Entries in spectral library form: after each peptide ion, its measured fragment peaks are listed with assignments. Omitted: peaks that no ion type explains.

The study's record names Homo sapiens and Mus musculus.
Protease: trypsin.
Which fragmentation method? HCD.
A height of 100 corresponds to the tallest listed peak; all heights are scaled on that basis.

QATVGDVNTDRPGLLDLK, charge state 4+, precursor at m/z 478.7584
129.102/49 <y(1)-H2O+>
130.086/30 <y(1)-NH3+>
147.113/61 <y(1)+>
155.081/10 <int(PG)>
172.108/9 <a(2)+>
173.056/10 <int(GD)>
173.128/28 <int(TV-CO)>
182.092/8 <b(2)-H2O+>
183.076/7 <b(2)-NH3+>
200.103/16 <b(2)+>
201.124/15 <int(TV)>
229.120/6 <int(LD)>
242.186/11 <y(2)-H2O+>
260.197/100 <y(2)+>
272.124/11 <int(VGD)>
283.140/15 <b(3)-H2O+>
284.122/10 <b(3)-NH3+>
301.151/9 <b(3)+>
375.224/9 <y(3)+>
382.209/11 <b(4)-H2O+>
383.195/9 <b(4)-NH3+>
400.221/7 <b(4)+>
439.229/10 <b(5)-H2O+>
440.219/7 <b(5)-NH3+>
456.287/11 <y(8)++>
488.311/8 <y(4)+>
513.800/14 <y(9)++>
554.256/56 <b(6)-H2O+>
555.244/14 <b(6)-NH3+>
564.325/38 <y(10)++>
572.267/34 <b(6)+>
612.342/25 <y(11)-H2O++>
612.835/53 <y(11)-NH3++>
621.345/61 <y(11)++>
653.324/6 <b(7)-H2O+>
662.365/8 <y(12)-NH3++>
747.902/8 <y(14)-H2O++>
748.400/10 <y(14)-H2O++ 13C>
756.906/6 <y(14)++>
Assignment confidence: 0.99

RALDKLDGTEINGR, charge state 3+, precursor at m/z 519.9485
112.087/11 <immonium R-NH3>
157.108/13 <y(1)-H2O+>
175.119/44 <y(1)+>
340.216/45 <b(6)-H2O++>
341.229/12 <b(3)+>
346.183/17 <y(3)+>
349.224/24 <b(6)++>
406.734/45 <b(7)++>
456.256/50 <b(4)+>
459.272/35 <y(4)+>
513.947/44 <precursor-H2O+++>
570.302/14 <y(5)-H2O+>
584.352/61 <b(5)+>
588.312/37 <y(5)+>
689.363/22 <y(6)+>
746.380/83 <y(7)+>
843.397/14 <y(8)-H2O+>
861.406/100 <y(8)+>
Assignment confidence: 0.99

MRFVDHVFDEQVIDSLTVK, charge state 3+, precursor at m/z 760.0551
110.071/30 <immonium H>
120.081/16 <immonium F>
129.102/13 <y(1)-H2O+>
130.086/13 <y(1)-NH3+>
147.113/25 <y(1)+>
173.129/6 <int(SL-CO)>
201.125/5 <int(SL)>
246.181/9 <y(2)+>
347.229/9 <y(3)+>
393.689/100 <b(6)++>
443.225/47 <b(7)++>
516.760/13 <b(8)++>
547.344/15 <y(5)+>
574.269/51 <b(9)++>
638.794/35 <b(10)++>
649.311/38 <b(5)+>
662.372/19 <y(6)+>
693.823/6 <b(11)-H2O++>
702.822/60 <b(11)++>
743.850/5 <b(12)-NH3++>
752.359/32 <b(12)++>
754.048/10 <precursor-H2O+++>
754.380/23 <precursor-NH3+++>
775.453/41 <y(7)+>
786.370/60 <b(6)+>
808.887/7 <b(13)++>
866.413/16 <b(14)++>
874.520/32 <y(8)+>
885.434/18 <b(7)+>
900.919/11 <b(15)-H2O++>
909.931/12 <b(15)++>
966.469/4 <b(16)++>
985.548/7 <y(9)-NH3+>
1002.592/16 <y(9)+>
1007.999/7 <b(17)-H2O++>
1008.485/5 <b(17)-NH3++>
1032.505/8 <b(8)+>
1113.600/5 <y(10)-H2O+>
1131.627/15 <y(10)+>
1147.542/5 <b(9)+>
1229.628/6 <y(11)-NH3+>
1246.636/23 <y(11)+>
1276.574/7 <b(10)+>
1375.720/6 <y(12)-H2O+>
1376.686/5 <y(12)-NH3+>
1393.723/37 <y(12)+>
Assignment confidence: 0.99